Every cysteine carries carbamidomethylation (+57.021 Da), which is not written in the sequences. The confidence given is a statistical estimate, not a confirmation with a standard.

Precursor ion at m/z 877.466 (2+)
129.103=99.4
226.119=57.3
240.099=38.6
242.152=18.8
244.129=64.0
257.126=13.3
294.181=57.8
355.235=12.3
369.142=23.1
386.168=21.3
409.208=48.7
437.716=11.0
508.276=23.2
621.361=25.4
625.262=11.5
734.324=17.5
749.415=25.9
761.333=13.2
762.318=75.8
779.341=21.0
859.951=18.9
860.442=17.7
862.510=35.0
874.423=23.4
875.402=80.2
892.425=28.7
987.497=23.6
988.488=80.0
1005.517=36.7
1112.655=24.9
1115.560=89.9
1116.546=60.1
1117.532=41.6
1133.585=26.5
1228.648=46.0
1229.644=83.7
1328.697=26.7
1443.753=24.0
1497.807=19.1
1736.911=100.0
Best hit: QQEQQHILQLVDKF
Confidence: very strong, 99%
Other candidates: none close
PTMs: none; Molecular formula: C78H124N22O24; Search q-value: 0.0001; Observed mass: 1752.917 Da; Order taken from the database: K13-F14
Peaks accounted for:
129.103=99.4 "unassigned"
226.119=57.3 "unassigned"
240.099=38.6 "b2-NH3"
242.152=18.8 "int. LQ"
244.129=64.0 "int. DK"
257.126=13.3 "b2"
294.181=57.8 "y2"
355.235=12.3 "int. ILQ"
369.142=23.1 "b3-NH3"
386.168=21.3 "b3"
409.208=48.7 "y3"
437.716=11.0 "b7-H2O^2+"
508.276=23.2 "y4"
621.361=25.4 "y5"
625.262=11.5 "b5-NH3"
734.324=17.5 "unassigned"
749.415=25.9 "y6"
761.333=13.2 "b6-H2O"
762.318=75.8 "b6-NH3"
779.341=21.0 "b6"
859.951=18.9 "unassigned"
860.442=17.7 "unassigned"
862.510=35.0 "y7"
874.423=23.4 "b7-H2O"
875.402=80.2 "b7-NH3"
892.425=28.7 "b7"
987.497=23.6 "b8-H2O"
988.488=80.0 "b8-NH3"
1005.517=36.7 "b8"
1112.655=24.9 "y9"
1115.560=89.9 "b9-H2O"
1116.546=60.1 "b9-NH3"
1117.532=41.6 "unassigned"
1133.585=26.5 "b9"
1228.648=46.0 "b10-H2O"
1229.644=83.7 "b10-NH3"
1328.697=26.7 "b11-NH3"
1443.753=24.0 "unassigned"
1497.807=19.1 "y12"
1736.911=100.0 "unassigned"

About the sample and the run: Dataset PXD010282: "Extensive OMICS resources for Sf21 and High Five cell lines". The study's record names Spodoptera frugiperda and Trichoplusia ni. Proteolysis: trypsin. The software merged each recognised isotope cluster into one peak at charge 1.